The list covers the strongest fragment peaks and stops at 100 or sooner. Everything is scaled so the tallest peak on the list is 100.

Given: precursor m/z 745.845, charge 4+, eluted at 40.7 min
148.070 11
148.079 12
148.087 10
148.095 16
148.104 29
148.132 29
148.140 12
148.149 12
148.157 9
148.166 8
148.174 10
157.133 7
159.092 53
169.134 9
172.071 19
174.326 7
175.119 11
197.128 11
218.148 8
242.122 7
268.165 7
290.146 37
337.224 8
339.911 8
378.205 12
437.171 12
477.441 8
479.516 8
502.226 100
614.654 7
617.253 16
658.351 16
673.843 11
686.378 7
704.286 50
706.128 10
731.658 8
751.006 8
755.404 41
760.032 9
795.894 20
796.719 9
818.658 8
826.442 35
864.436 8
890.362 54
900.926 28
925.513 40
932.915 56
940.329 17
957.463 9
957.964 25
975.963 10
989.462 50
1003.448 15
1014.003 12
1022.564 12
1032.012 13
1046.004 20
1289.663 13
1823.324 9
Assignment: ALDRLQEVPHEGPM[+15.9949]C[+57.0215]DLLWSDPDDR
Confidence in the match: 90%
Bond coverage: 11 of 24; Neutral mass: 2979.351 Da; Residues whose order the peaks leave open: A1-E7, H10-D16, P22-D23
Annotation:
* 175.119 = y(1)
* 290.146 = y(2)
* 502.226 = y(4)
* 617.253 = y(5)
* 704.286 = y(6)
* 890.362 = y(7)
* 1003.448 = y(8)
* 826.442 = b(7)
* 925.513 = b(8)
* 1022.564 = b(9)
* 932.915 = b(16)^2
* 989.462 = b(17)^2
* 1046.004 = b(18)^2
* 437.171 = y(7)-17^2
* 157.133 = a(2)
* 169.134 = internal VP-28
* 197.128 = internal VP
* 159.092 = Imm-W

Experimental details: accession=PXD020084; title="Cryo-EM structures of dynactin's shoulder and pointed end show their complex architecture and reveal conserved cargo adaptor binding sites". Organism: Homo sapiens. Structural study of the dynactin complex combining cryo-EM with crosslinking mass spectrometry to build models of the shoulder and pointed end. Purified dynactin was crosslinked with BS3, digested, and crosslinked peptides were enriched by strong cation exchange and size exclusion chromatography fractionation before LC-MS/MS; crosslinks support subunit assignment. The sample: run type: fraction series; material: purified dynactin complex from brain; treatment: BS3 crosslinking; dose: 1.5 mM BS3; time: 2 hours crosslinking at 4 °C; extract: peptide size exclusion crosslink enrichment; fraction: SEC fraction 9. Protein digestion was performed with trypsin. Which instrument? Orbitrap Fusion Lumos.